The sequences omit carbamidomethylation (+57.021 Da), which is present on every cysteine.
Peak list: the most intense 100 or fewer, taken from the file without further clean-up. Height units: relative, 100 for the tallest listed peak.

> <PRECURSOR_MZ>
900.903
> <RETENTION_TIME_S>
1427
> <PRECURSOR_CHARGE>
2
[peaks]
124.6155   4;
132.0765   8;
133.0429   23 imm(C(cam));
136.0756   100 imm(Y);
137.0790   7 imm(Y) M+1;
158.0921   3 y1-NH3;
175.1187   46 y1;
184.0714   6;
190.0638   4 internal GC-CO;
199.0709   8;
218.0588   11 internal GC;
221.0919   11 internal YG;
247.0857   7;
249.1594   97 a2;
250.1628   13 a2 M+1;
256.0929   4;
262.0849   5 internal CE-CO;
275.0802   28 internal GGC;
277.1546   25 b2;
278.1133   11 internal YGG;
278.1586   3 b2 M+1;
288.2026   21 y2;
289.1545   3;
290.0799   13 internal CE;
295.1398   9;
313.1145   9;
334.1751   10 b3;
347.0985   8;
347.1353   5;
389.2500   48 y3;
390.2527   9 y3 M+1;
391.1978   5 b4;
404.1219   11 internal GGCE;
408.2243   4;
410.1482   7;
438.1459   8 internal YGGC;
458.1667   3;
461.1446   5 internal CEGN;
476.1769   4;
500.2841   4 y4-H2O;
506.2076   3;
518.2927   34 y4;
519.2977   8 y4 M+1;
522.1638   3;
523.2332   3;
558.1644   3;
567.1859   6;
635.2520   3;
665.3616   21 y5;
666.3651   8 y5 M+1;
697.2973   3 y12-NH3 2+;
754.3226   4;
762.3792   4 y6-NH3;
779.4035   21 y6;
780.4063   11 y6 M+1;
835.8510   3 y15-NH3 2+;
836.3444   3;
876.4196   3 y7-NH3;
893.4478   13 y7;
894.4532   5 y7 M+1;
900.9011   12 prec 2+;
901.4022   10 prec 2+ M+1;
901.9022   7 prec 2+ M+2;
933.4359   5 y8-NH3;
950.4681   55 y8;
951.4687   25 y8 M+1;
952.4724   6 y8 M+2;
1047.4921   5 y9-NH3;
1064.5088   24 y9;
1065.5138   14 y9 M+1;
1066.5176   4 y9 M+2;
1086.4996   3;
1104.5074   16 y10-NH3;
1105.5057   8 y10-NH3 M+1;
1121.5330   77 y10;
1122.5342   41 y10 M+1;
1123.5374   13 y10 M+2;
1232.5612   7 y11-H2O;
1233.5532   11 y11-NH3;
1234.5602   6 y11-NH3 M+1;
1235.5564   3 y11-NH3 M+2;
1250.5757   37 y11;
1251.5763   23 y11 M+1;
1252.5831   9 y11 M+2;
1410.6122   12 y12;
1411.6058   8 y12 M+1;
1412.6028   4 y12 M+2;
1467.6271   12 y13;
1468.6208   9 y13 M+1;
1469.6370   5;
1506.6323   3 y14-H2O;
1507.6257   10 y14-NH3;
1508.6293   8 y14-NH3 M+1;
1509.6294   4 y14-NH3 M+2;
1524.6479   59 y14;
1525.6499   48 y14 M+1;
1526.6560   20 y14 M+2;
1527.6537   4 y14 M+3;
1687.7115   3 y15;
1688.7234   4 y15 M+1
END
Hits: {"IYGGCEGNGNNFETLR": "99%"}
Molecular formula: C75H113N23O27S; Theoretical neutral mass: 1799.7897 Da; Matched intensity: 91%; Backbone bonds with an ion: 15 of 15; Neutral mass: 1799.791 Da; Cleavage: one end was not made by the enzyme; Residues the ladder does not order: none

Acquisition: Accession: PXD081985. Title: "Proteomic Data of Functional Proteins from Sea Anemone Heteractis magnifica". Sample conditions: organism: Heteractis magnifica; material: tentacle tissue. Peptides were generated by digestion with trypsin. Which instrument and fragmentation? Q Exactive and HCD.